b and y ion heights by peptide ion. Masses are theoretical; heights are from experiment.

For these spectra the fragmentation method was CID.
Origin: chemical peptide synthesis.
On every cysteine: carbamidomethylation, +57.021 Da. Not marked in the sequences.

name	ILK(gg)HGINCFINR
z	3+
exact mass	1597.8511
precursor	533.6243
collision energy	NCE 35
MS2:
	175.119	0.040 "y1"
	227.175	0.110 "b2"
	275.161	0.060 "y4^2+"
	289.162	0.140 "y2"
	303.690	0.020 "b4^2+"
	332.200	0.040 "b5^2+"
	355.176	0.120 "y5^2+"
	388.742	0.280 "b6^2+"
	402.246	0.460 "y3"
	412.198	0.190 "y6^2+"
	445.764	0.220 "b7^2+"
	468.740	0.030 "y7^2+"
	469.313	0.140 "b3"
	497.250	0.100 "y8^2+"
	525.779	0.180 "b8^2+"
	549.314	0.480 "y4"
	565.780	0.300 "y9^2+"
	599.313	0.300 "b9^2+"
	606.372	0.100 "b4"
	655.856	0.110 "b10^2+"
	663.394	0.090 "b5"
	686.849	1.000 "y10^2+"
	709.345	0.310 "y5"
	712.877	0.030 "b11^2+"
	743.391	0.470 "y11^2+"
	776.478	0.170 "b6"
	823.388	0.310 "y6"
	890.521	0.040 "b7"
	936.472	0.010 "y7"
	993.493	0.050 "y8"
	1130.552	0.010 "y9"
$$$$

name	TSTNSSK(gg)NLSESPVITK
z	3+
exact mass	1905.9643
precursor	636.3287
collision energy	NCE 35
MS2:
	189.087	0.030 "b2"
	248.160	0.040 "y2"
	361.245	0.020 "y3"
	387.224	0.010 "y7^2+"
	404.178	0.030 "b4"
	410.693	0.010 "b7^2+"
	430.740	0.040 "y8^2+"
	460.313	0.030 "y4"
	467.715	0.020 "b8^2+"
	487.282	0.050 "y9^2+"
	491.210	0.040 "b5"
	524.257	0.160 "b9^2+"
	544.303	0.050 "y10^2+"
	557.366	0.210 "y5"
	567.773	0.820 "b10^2+"
	578.242	0.030 "b6"
	644.398	0.260 "y6"
	665.372	0.040 "y11^2+"
	675.810	0.060 "b12^2+"
	708.888	0.120 "y12^2+"
	752.404	0.090 "y13^2+"
	773.440	0.390 "y7"
	809.426	0.130 "y14^2+"
	820.380	0.050 "b7"
	830.413	0.030 "b15^2+"
	859.950	0.310 "y15^2+"
	860.472	1.000 "y8"
	880.937	0.020 "b16^2+"
	903.466	0.050 "y16^2+"
	934.422	0.030 "b8"
	973.556	0.050 "y9"
	1047.506	0.020 "b9"
	1087.599	0.020 "y10"
$$$$

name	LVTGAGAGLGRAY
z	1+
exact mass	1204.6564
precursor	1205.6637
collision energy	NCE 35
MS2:
	409.219	0.040 "y3"
	466.241	0.060 "y4"
	499.287	0.010 "b6"
	570.325	0.020 "b7"
	579.325	0.050 "y5"
	627.346	0.060 "b8"
	636.346	0.070 "y6"
	707.383	0.060 "y7"
	740.430	0.060 "b9"
	764.405	0.120 "y8"
	797.452	0.030 "b10"
	835.442	0.090 "y9"
	892.464	0.200 "y10"
	953.553	1.000 "b11"
	993.511	0.100 "y11"
	1024.590	0.480 "b12"
	1092.580	0.040 "y12"
$$$$

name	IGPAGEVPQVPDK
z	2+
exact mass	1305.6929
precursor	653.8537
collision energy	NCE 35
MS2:
	262.140	0.020 "y2"
	339.203	0.030 "b4"
	359.193	0.390 "y3"
	396.224	0.030 "b5"
	458.261	0.040 "y4"
	525.267	0.080 "b6"
	568.801	1.000 "y11^2+"
	586.320	0.010 "y5"
	597.312	0.240 "y12^2+"
	624.335	0.270 "b7"
	683.372	0.610 "y6"
	782.441	0.250 "y7"
	849.446	0.040 "b9"
	911.483	0.120 "y8"
	948.515	0.460 "b10"
	968.505	0.300 "y9"
	1039.542	0.050 "y10"
	1136.595	0.010 "y11"
	1160.595	0.040 "b12"
	1193.616	0.010 "y12"
$$$$

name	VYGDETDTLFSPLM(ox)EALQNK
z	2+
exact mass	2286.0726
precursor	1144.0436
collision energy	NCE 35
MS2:
	389.214	0.040 "y3"
	502.298	0.090 "y4"
	564.230	0.030 "b5"
	573.336	0.100 "y5"
	573.795	0.020 "y10^2+"
	647.329	0.050 "y11^2+"
	665.278	0.030 "b6"
	702.378	0.080 "y6"
	703.871	0.020 "y12^2+"
	754.395	0.040 "y13^2+"
	780.305	0.130 "b7"
	811.908	0.030 "y14^2+"
	849.413	0.150 "y7"
	862.432	0.030 "y15^2+"
	881.352	0.150 "b8"
	926.953	0.070 "y16^2+"
	962.498	0.100 "y8"
	984.467	0.070 "y17^2+"
	994.436	0.320 "b9"
	1012.978	0.110 "y18^2+"
	1059.550	1.000 "y9"
	1094.509	0.070 "y19^2+"
	1146.582	0.050 "y10"
	1228.537	0.200 "b11"
	1293.651	0.970 "y11"
	1325.590	0.030 "b12"
	1406.735	0.240 "y12"
	1438.674	0.060 "b13"
	1507.782	0.160 "y13"
	1585.709	0.040 "b14"
	1622.809	0.130 "y14"
	1714.752	0.020 "b15"
	1723.857	0.100 "y15"
	1785.789	0.050 "b16"
	1852.900	0.030 "y16"
	1898.873	0.060 "b17"
$$$$

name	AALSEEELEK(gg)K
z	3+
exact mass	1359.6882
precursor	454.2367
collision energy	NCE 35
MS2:
	143.081	0.050 "b2"
	256.166	0.030 "b3"
	316.192	0.040 "y4^2+"
	343.198	0.010 "b4"
	389.251	0.040 "y2"
	445.235	0.010 "y6^2+"
	509.756	0.040 "y7^2+"
	518.293	0.070 "y3"
	553.272	0.330 "y8^2+"
	601.283	0.060 "b6"
	609.814	1.000 "y9^2+"
	631.377	0.030 "y4"
	645.333	0.080 "y10^2+"
	730.325	0.040 "b7"
$$$$

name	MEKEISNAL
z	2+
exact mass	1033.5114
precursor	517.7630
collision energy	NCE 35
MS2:
	203.139	0.120 "y2"
	261.090	0.220 "b2"
	317.182	0.050 "y3"
	387.721	0.020 "y7^2+"
	389.185	0.040 "b3"
	404.214	0.320 "y4"
	416.697	0.040 "b7^2+"
	452.243	1.000 "y8^2+"
	631.312	0.620 "b5"
	646.341	0.050 "y6"
	718.344	0.110 "b6"
	774.436	0.540 "y7"
	832.387	0.150 "b7"
	903.424	0.380 "b8"
$$$$

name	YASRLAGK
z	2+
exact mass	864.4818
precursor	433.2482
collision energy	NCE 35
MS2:
	147.113	0.100 "y1"
	204.134	0.180 "y2"
	235.108	0.250 "b2"
	275.171	0.090 "y3"
	296.166	0.010 "b5^2+"
	316.198	0.150 "y6^2+"
	322.140	0.030 "b3"
	351.716	0.300 "y7^2+"
	360.195	0.030 "b7^2+"
	388.255	0.070 "y4"
	478.241	0.080 "b4"
	544.357	0.070 "y5"
	591.325	0.110 "b5"
	631.389	1.000 "y6"
	662.362	0.530 "b6"
	702.426	0.340 "y7"
	719.383	0.480 "b7"
$$$$

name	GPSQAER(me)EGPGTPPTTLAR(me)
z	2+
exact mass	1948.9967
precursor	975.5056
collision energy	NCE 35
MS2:
	370.172	0.020 "b4"
	373.256	0.020 "y3"
	441.209	0.020 "b5"
	464.267	0.020 "y9^2+"
	474.303	0.070 "y4"
	512.246	0.010 "b10^2+"
	570.252	0.020 "b6"
	591.281	0.020 "b12^2+"
	605.825	0.010 "y12^2+"
	639.807	0.010 "b13^2+"
	672.404	0.060 "y6"
	688.334	0.010 "b14^2+"
	690.883	1.000 "y13^2+"
	738.857	0.080 "b15^2+"
	740.369	0.120 "b7"
	755.405	0.050 "y14^2+"
	769.457	0.790 "y7"
	789.381	0.030 "b16^2+"
	790.923	0.090 "y15^2+"
	845.923	0.130 "b17^2+"
	854.952	0.100 "y16^2+"
	869.411	0.560 "b8"
	870.504	0.270 "y8"
	881.442	0.090 "b18^2+"
	898.469	0.350 "y17^2+"
	926.433	0.200 "b9"
	927.526	0.180 "y9"
	946.995	0.470 "y18^2+"
	1023.485	0.010 "b10"
	1024.579	0.320 "y10"
	1080.507	0.090 "b11"
	1081.600	0.930 "y11"
	1181.555	0.590 "b12"
	1210.643	0.430 "y12"
	1476.708	0.040 "b15"
	1577.755	0.020 "b16"
	1580.839	0.010 "y15"
	1690.839	0.010 "b17"
	1761.877	0.310 "b18"
$$$$

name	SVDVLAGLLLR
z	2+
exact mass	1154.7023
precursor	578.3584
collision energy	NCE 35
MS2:
	175.119	0.050 "y1"
	187.108	0.070 "b2"
	288.203	0.420 "y2"
	302.135	0.140 "b3"
	401.203	0.550 "b4"
	485.308	0.020 "y9^2+"
	514.287	0.500 "b5"
	571.393	1.000 "y5"
	585.324	0.140 "b6"
	642.346	0.760 "b7"
	755.514	0.670 "y7"
	854.582	0.070 "y8"
	868.514	0.340 "b9"
	969.609	0.320 "y9"
	981.598	0.130 "b10"
$$$$